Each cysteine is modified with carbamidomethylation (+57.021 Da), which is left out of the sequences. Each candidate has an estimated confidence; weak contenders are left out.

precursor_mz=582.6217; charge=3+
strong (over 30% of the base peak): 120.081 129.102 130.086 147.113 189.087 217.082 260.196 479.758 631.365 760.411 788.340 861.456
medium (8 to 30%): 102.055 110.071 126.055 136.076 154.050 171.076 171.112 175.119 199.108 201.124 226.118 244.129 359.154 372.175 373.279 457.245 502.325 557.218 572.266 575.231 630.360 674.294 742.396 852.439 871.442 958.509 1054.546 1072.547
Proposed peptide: SEDKDVGGPTEEELLK (prob. 99%)
Chemical formula: C73H120N18O31 | Precursor mass error: +3.8 ppm | Explained intensity: 75% | Backbone bonds with an ion: 11 of 15 | Source protein: BTB/POZ domain-containing protein KCTD3 (KCTD3, Q9Y597) | Location: 579-594 | Measured neutral mass: 1744.843 Da | Residues the ladder does not order: S1-E2, D3-D5
Assignments:
| m/z | ion |
|---|---|
| 147.113 | y1 +K |
| 260.196 | y2 +L |
| 373.279 | y3 +L |
| 502.325 | y4 +E |
| 631.365 | y5 +E |
| 760.411 | y6 +E |
| 861.456 | y7 +T |
| 958.509 | y8 +P |
| 479.758 | y8++ |
| 1072.547 | y10 +GG |
| 217.082 | b2 +SE |
| 575.231 | b5 +DKD |
| 674.294 | b6 +V |
| 788.340 | b8 +GG |
| 129.102 | y1-H2O |
| 130.086 | y1-NH3 |
| 742.396 | y6-H2O |
| 1054.546 | y10-H2O |
| 557.218 | b5-H2O |
| 189.087 | a2 |
| 171.112 | internal PT-CO |
| 199.108 | internal PT |
| 244.129 | internal DK |
| 359.154 | internal DKD |
| 372.175 | internal EEL |
| 102.055 | imm. E |

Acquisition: The sample was prepared from Homo sapiens. Sample conditions: strain: VCaP; material: prostate cancer cell line. Peptides were generated by digestion with trypsin. Instrument = Q Exactive Plus; fragmentation = HCD.